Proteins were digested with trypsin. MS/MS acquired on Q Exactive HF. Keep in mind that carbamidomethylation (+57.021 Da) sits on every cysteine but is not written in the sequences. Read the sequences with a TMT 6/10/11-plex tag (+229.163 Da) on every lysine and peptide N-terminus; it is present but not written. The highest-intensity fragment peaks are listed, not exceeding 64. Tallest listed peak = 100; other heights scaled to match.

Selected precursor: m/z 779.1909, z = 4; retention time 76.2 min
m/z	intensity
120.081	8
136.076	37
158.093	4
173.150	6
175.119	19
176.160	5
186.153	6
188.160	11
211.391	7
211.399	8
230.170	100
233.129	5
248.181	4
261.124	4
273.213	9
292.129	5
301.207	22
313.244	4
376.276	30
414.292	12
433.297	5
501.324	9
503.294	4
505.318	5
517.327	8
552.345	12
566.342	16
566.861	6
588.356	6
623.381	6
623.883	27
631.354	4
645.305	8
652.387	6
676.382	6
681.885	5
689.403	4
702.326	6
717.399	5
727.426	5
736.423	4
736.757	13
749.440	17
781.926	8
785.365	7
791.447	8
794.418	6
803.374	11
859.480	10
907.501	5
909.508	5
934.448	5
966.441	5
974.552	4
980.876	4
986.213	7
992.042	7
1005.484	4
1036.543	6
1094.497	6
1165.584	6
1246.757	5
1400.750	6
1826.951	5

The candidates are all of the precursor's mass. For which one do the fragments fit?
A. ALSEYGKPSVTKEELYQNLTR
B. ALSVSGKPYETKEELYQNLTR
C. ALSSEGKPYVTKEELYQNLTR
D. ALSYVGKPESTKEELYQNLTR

Choice C (ALSSEGKPYVTKEELYQNLTR). Matched ions (b and y): 11 for A, 11 for B, 15 for C and 11 for D.

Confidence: 99%
Peak labels: 136.076 imm. Y, 158.093 y1-NH3, 175.119 y1, 230.170 intact tag, 273.213 a1, 301.207 b1, 414.292 b2, 501.324 b3, 503.294 y4, 566.342 b7++, 588.356 b4, 631.354 y5, 689.403 a5, 717.399 b5, 736.423 b14+++, 794.418 y6, 907.501 y7, 992.042 y14++, 1036.543 y8, 1165.584 y9